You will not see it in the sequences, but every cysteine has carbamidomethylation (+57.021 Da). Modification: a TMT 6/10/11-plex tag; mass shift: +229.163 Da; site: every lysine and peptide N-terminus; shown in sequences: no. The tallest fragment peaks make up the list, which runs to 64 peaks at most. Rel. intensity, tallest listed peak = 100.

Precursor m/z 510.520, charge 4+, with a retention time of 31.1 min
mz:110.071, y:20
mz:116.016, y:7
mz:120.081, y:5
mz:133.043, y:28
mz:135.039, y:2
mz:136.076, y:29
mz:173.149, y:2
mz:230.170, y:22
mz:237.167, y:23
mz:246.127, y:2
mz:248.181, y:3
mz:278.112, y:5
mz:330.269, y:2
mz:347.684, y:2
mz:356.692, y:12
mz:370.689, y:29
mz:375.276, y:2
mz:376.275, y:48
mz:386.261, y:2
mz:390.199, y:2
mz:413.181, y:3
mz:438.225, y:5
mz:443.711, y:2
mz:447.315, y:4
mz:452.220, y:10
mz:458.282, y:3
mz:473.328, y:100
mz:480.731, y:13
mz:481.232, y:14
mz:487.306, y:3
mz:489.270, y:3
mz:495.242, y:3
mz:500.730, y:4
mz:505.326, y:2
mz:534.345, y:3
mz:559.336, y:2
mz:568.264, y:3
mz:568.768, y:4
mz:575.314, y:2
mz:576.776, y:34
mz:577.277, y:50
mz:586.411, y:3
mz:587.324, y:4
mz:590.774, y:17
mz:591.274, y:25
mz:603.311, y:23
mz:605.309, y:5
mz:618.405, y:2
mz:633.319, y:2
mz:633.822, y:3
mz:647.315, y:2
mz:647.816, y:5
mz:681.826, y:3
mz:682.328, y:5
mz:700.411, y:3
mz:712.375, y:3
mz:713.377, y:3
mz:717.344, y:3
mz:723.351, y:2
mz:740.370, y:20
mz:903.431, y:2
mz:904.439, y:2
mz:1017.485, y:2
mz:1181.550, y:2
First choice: CVNHYGGYLCLPK
Reliability: 99%
Mods: only the fixed ones
Chemical formula: C86[13C]8H145N21[15N]2O23S2
Backbone bonds with an ion: 12 of 12
Protein match: EGF-containing fibulin-like extracellular matrix protein 1 (EFEMP1, Q12805)
Species: Homo sapiens
Measured neutral mass: 2038.051 Da
Order not shown by the fragments: none
Peak labels: 376.275 y1 +K; 473.328 y2 +P; 237.167 y2^2; 586.411 y3 +L; 390.199 b1 +C; 489.270 b2 +V; 603.311 b3 +N; 740.370 b4 +H; 370.689 b4^2; 903.431 b5 +Y; 452.220 b5^2; 480.731 b6^2 +G; 1017.485 b7 +G; 590.774 b8^2 +Y; 647.315 b9^2 +L; 443.711 b5-NH3^2; 500.730 b7-NH3^2; 575.314 a3; 712.375 a4; 278.112 YGG internal; 110.071 imm. H; 133.043 imm. C(cam); 136.076 imm. Y; 230.170 whole tag; 481.232 b6^2 isotope; 591.274 b8^2 isotope

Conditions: Sample origin: Homo sapiens. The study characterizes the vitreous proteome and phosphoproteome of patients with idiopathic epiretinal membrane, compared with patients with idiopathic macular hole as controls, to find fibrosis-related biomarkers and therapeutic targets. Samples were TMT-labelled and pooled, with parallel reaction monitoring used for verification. Sample conditions: material: vitreous humor. The proteins underwent trypsin digestion. Instrument: Orbitrap Exploris 480; fragmentation: HCD.